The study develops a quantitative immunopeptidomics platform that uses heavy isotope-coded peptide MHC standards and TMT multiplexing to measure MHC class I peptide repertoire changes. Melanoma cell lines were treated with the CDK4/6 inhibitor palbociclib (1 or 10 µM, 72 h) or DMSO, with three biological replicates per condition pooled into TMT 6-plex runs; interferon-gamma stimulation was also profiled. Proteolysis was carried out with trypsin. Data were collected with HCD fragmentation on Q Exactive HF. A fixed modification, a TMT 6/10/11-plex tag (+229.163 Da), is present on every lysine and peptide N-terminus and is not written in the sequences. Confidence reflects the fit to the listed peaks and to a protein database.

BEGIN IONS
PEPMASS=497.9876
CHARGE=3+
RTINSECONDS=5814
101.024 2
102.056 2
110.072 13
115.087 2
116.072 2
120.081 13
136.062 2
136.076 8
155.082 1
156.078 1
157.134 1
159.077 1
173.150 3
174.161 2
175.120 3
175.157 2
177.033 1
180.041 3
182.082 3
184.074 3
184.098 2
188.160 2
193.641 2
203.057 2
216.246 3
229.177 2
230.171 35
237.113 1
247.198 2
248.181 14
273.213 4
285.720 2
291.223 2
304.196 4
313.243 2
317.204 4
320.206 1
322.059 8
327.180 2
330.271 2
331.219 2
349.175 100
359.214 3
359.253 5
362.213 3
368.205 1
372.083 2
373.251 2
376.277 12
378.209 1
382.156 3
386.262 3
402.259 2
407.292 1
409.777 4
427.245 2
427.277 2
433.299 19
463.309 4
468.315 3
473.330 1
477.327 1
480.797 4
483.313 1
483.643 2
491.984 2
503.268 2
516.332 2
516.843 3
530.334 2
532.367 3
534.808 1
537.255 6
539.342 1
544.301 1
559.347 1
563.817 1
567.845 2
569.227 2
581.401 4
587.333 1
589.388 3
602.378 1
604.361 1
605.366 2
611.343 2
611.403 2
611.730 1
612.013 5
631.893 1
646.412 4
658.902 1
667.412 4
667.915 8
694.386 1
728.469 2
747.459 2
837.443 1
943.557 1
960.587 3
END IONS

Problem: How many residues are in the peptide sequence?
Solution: Peptide length = 10 residues.

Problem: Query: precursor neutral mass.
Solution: 1490.941 Da [(m/z − 1.00728) × 3].

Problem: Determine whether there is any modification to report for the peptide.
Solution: Nope.

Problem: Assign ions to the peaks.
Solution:
376.277  y1
433.299  y2
532.367  y3
589.388  y4
646.412  y5
747.459  y6
193.641  b1^2
373.251  b4^2
960.587  b7
480.797  b7^2
530.334  b8^2
359.253  y1-NH3
468.315  b2-NH3
581.401  b3-NH3
728.469  b4-NH3
943.557  b7-NH3
491.984  precursor-H2O^3
120.081  immonium F
230.171  tag ion

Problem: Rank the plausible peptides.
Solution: RVIFTGGVGK, 99%

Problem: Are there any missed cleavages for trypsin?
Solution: 1 altogether: after R1.

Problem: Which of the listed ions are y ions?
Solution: y1, y2, y3, y4, y5 and y6.

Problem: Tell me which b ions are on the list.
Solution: b1, b4, b7 and b8.